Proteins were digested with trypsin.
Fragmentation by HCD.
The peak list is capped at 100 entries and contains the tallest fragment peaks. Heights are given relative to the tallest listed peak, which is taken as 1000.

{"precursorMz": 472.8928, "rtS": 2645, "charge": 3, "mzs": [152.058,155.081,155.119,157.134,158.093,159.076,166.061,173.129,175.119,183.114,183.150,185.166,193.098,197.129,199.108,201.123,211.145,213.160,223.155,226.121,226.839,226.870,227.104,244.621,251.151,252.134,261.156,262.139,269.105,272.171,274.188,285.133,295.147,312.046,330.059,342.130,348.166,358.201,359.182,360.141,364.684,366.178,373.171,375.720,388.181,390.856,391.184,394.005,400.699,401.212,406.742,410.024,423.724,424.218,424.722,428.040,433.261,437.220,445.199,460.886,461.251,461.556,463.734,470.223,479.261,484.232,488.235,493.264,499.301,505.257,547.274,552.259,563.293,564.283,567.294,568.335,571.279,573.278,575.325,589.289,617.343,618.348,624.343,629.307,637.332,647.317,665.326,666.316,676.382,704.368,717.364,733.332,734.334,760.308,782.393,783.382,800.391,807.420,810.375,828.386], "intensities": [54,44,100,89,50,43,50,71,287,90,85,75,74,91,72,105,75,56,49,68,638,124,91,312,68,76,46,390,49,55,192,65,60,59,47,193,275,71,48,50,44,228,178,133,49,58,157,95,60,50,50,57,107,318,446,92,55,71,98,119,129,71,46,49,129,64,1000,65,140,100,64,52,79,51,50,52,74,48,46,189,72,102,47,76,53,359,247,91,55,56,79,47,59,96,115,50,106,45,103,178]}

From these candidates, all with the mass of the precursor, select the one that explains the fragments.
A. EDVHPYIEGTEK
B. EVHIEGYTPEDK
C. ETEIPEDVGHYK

B, peptide EVHIEGYTPEDK.

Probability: 99%
Labelled peaks: a2 at 201.123, y4++ at 244.621, y2 at 262.139, y5++ at 295.147, internal PED at 342.130, b3-H2O at 348.166, b3 at 366.178, y3-H2O at 373.171, y3 at 391.184, b4-H2O at 461.251, y4-H2O at 470.223, b4 at 479.261, y4 at 488.235, y5-H2O at 571.279, y5 at 589.289, a6 at 637.332, b6-H2O at 647.317, b6 at 665.326, y6-H2O at 734.334, a7 at 800.391, b7-H2O at 810.375, b7 at 828.386